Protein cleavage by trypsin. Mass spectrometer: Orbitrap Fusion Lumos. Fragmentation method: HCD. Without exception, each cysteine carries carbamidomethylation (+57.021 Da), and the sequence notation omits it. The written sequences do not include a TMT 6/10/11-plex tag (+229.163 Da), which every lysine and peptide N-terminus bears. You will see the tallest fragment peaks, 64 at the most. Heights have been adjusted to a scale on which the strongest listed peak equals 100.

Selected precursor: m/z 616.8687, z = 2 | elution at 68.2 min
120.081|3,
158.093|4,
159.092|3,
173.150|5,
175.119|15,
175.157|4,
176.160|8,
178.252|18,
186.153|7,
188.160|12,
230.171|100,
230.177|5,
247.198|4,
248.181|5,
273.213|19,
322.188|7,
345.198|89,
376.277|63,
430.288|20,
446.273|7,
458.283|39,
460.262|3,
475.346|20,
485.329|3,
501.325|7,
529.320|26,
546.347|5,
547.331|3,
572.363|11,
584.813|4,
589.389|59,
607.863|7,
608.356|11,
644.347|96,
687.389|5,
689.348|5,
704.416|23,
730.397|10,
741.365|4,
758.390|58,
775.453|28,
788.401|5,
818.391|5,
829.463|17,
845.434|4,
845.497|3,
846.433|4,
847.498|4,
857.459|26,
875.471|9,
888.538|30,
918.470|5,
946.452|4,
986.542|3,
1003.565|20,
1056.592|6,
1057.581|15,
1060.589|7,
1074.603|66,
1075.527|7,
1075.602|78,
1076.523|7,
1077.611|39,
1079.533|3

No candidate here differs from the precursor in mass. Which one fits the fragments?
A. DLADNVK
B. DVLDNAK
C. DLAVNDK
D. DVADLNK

A, sequence DLADNVK. Matched fragment ions of the b and y series: 12 for A, 4 for B, 8 for C and 4 for D.

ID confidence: confident
Labelled peaks:
intact tag 230.171
b1 345.198
y1 376.277
a2 430.288
b2 458.283
y2 475.346
a3 501.325
b3 529.320
y3-NH3 572.363
y3 589.389
p-H2O 2+ 607.863
p-NH3 2+ 608.356
b4 644.347
y4-NH3 687.389
y4 704.416
a5 730.397
b5-NH3 741.365
b5 758.390
y5 775.453
a6 829.463
b6 857.459
y6 888.538